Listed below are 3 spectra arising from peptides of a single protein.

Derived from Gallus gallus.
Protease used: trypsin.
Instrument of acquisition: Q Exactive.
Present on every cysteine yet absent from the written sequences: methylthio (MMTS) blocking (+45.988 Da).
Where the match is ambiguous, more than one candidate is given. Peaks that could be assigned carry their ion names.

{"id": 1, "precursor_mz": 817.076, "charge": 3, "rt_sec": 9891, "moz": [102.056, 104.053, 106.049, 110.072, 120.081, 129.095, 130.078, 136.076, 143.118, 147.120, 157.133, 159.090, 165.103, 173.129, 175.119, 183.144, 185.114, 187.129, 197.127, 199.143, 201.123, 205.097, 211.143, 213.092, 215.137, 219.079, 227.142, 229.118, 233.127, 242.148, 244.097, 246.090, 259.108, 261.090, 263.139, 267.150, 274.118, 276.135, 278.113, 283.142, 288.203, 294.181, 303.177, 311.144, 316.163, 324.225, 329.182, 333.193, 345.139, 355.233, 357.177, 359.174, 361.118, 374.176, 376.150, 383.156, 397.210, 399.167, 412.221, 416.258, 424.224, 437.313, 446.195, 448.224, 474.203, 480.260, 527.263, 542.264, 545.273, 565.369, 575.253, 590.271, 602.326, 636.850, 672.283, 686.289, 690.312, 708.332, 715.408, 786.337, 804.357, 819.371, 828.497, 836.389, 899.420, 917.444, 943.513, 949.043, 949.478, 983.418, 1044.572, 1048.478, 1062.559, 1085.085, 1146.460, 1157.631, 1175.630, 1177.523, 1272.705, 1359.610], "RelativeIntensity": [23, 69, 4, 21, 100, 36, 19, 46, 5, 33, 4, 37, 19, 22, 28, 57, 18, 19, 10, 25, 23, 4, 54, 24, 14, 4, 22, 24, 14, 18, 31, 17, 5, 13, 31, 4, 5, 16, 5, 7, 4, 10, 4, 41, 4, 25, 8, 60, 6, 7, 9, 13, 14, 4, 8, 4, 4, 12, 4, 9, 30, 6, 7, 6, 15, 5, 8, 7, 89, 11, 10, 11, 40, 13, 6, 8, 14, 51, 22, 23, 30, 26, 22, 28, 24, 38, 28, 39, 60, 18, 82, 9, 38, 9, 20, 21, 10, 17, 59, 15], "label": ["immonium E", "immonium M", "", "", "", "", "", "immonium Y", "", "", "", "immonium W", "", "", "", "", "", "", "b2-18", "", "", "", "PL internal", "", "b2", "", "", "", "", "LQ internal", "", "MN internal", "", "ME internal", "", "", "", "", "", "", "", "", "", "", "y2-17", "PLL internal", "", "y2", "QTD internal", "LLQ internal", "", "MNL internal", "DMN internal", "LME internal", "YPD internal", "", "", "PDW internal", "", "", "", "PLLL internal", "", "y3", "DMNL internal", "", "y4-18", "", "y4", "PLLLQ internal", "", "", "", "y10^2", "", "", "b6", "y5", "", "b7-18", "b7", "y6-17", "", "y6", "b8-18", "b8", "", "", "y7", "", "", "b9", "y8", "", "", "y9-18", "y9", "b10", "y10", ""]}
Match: LTQTDMNLMEPLLLQYPDWK
Chance of being right: 99%

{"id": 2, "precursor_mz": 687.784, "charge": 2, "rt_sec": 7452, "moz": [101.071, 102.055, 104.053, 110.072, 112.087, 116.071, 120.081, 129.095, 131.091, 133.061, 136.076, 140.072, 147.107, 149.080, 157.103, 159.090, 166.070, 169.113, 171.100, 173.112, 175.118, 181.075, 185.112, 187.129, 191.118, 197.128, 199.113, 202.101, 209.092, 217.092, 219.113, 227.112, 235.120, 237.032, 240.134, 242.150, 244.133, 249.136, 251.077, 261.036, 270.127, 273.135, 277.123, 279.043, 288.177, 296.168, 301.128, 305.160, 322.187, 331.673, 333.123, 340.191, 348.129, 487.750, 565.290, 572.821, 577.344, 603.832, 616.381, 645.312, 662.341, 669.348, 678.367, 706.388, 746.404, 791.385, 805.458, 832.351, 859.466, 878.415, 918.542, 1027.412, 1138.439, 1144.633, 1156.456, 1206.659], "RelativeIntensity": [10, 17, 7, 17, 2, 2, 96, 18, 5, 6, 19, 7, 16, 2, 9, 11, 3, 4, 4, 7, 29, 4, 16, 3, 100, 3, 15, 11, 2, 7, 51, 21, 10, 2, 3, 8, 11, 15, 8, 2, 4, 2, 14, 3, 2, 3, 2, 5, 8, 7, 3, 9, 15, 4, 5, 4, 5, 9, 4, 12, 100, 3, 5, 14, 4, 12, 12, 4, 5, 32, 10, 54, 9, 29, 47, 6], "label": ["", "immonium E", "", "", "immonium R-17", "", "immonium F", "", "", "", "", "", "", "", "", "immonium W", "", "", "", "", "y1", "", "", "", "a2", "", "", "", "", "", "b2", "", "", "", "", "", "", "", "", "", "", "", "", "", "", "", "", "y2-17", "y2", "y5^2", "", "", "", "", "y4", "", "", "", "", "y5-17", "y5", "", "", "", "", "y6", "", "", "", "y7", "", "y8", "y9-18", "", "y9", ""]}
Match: AFECSEPGWFR
Chance of being right: 99%

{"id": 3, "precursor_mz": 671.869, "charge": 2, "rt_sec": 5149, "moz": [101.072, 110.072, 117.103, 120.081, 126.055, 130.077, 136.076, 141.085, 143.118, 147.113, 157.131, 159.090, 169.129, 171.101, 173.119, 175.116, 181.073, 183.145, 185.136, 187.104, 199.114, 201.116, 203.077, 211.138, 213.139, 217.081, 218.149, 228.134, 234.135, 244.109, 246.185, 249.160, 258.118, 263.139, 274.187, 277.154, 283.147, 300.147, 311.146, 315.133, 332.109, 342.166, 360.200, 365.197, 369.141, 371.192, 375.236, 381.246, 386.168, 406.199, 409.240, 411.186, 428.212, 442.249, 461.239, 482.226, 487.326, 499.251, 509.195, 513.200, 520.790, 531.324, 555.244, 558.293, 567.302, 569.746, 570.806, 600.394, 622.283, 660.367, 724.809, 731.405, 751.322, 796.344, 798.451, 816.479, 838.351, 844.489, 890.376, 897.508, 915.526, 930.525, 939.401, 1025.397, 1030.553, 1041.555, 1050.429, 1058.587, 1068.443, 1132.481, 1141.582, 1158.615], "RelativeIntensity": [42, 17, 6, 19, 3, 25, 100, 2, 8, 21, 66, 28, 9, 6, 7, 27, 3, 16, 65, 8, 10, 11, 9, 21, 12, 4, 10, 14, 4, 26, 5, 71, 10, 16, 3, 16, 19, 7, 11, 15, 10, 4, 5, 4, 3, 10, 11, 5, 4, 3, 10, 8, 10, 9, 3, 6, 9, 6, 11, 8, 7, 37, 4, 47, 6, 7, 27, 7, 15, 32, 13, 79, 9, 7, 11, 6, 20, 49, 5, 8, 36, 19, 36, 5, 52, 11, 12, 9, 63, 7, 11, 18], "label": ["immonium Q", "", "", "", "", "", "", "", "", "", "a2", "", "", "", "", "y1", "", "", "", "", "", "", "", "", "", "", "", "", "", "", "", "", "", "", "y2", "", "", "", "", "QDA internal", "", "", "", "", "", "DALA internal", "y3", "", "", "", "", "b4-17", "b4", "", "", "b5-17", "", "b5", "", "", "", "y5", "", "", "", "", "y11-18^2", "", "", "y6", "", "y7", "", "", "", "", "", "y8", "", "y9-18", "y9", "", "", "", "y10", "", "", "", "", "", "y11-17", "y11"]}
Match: ALQDALAEGVTVR
Chance of being right: 99%
Likely also present: ALVQNDTLLQVK (2+), giving y1 147.113, y4 487.326, y7 816.479, y8 930.525, y9 1058.587

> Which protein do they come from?
1-aminocyclopropane-1-carboxylate synthase-like protein 1 (ACCS, A0A8V0ZB22).

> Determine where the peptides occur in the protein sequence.
LTQTDMNLMEPLLLQYPDWK (442-461), ALQDALAEGVTVR (562-574), AFECSEPGWFR (772-782).

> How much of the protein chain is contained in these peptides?
In residues: 44 of 876, or 5%.